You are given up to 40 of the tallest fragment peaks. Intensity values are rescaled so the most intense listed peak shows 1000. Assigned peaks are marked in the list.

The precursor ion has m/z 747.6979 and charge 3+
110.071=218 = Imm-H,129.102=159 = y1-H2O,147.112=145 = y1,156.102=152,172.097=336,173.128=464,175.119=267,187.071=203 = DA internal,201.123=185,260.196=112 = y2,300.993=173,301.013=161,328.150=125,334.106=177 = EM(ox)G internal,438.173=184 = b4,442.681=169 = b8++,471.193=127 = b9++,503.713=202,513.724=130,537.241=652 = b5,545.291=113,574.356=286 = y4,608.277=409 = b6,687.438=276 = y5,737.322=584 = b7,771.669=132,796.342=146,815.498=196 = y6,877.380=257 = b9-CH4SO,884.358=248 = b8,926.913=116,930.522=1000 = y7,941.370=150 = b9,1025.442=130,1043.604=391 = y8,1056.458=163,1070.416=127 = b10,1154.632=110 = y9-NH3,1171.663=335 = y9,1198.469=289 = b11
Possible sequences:
1) HNDAVAEM(ox)GEQIDQLNK(lac)LK (0.90)
PTMs: oxidation on M8 and lactylation on K17; Chemical formula: C93H153N27O35S; Precursor error: -1.1 ppm; Share of listed intensity explained: 69%; Observed mass: 2240.072 Da

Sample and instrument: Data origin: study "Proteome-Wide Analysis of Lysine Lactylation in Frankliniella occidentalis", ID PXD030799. Sample origin: Frankliniella sp. BIOUG14947-G11. Experimental condition: material: whole insect; extract: anti-lactyllysine immunoaffinity enrichment. Proteins were cut into peptides with trypsin. Instrument and fragmentation method: Q Exactive HF, HCD.